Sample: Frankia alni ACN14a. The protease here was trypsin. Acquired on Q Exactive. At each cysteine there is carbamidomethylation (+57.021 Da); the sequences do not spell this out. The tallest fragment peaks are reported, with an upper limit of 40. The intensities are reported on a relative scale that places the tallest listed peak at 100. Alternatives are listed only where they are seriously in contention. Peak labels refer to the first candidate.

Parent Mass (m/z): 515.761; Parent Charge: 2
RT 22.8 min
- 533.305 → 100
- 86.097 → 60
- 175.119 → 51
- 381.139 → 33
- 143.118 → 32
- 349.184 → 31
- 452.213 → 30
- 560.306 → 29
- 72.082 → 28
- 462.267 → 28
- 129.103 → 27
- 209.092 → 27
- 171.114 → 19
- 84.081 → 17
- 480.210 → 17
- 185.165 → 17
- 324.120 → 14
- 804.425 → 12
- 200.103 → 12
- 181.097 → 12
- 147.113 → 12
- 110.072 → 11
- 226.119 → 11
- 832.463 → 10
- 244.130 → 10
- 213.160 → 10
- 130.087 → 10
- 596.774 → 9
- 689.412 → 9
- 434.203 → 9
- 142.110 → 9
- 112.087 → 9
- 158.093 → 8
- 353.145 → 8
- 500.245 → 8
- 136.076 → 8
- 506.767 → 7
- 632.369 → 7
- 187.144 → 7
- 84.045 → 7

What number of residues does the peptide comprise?
10 amino acid residues.

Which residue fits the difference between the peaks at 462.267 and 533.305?
They sit 71.038 apart, and that matches alanine (A) (residue mass 71.037).

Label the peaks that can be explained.
175.119 is y1 +R | 349.184 is y3 +SS | 462.267 is y4 +I | 533.305 is y5 +A | 632.369 is y6 +V | 804.425 is y8 +DG | 158.093 is y1-NH3 | 209.092 is b2-H2O | 324.120 is b3-H2O | 381.139 is b4-H2O | 480.210 is b5-H2O | 143.118 is int VA-CO | 171.114 is int VA | 72.082 is immonium V | 84.045 is immonium E-H2O | 86.097 is immonium L/I | 112.087 is immonium R-NH3

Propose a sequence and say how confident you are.
EPDGVAISSR
Confidence in the match: confident
Not ruled out: none found

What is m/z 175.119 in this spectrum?
m/z 175.119 is y1: the last residue (R), charge 1+.

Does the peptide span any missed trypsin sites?
Missed sites: 0.

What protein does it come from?
Pantothenate synthetase 1 (panC1, Q0RK33), residues 178 to 187.

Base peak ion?
It is y5 at m/z 533.305: the last 5 residues (AISSR), charge 1+.